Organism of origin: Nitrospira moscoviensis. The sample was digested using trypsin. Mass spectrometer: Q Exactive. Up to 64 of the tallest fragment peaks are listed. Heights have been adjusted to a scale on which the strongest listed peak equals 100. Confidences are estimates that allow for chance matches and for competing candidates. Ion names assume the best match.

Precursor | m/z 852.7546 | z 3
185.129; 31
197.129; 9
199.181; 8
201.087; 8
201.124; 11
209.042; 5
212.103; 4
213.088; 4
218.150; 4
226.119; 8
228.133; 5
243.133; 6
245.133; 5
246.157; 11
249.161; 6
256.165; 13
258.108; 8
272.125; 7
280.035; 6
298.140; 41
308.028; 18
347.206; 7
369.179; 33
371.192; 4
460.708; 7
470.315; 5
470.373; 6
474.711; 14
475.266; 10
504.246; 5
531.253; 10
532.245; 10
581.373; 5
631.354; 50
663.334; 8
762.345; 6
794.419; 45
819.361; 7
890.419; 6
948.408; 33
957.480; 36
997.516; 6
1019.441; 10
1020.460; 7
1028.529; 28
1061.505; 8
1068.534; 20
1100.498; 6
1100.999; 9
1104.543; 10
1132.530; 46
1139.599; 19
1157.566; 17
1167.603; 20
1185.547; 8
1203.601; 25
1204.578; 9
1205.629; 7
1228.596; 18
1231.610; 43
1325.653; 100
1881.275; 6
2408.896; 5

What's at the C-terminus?
R = arginine.

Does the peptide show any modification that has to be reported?
Yes, namely oxidation on M6.

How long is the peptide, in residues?
It has 23 residues.

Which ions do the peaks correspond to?
y2 (246.16), y3 (347.21), y4 (475.27), y6 (631.35), y7 (794.42), y8 (957.48), y9 (1028.53), y10 (1157.57), y11 (1228.60), y12 (1325.65), y12²⁺ (663.33), b2 (243.13), b6 (762.35), b7 (819.36), b8 (948.41), b8²⁺ (474.71), b9 (1061.51), b9²⁺ (531.25), b10 (1132.53), b11 (1231.61), b10-CH4SO (1068.53), b11-CH4SO (1167.60), a10 (1104.54), a11 (1203.60), internal LA (185.13), internal VP (197.13), internal AE (201.09), internal AEA (272.13), internal PAE (298.14), internal PAEA (369.18), internal GELA (371.19), internal PAEAY (532.25)

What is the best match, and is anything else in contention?
IERDTM(ox)GELAVPAEAYYGVQTAR - firm, 99%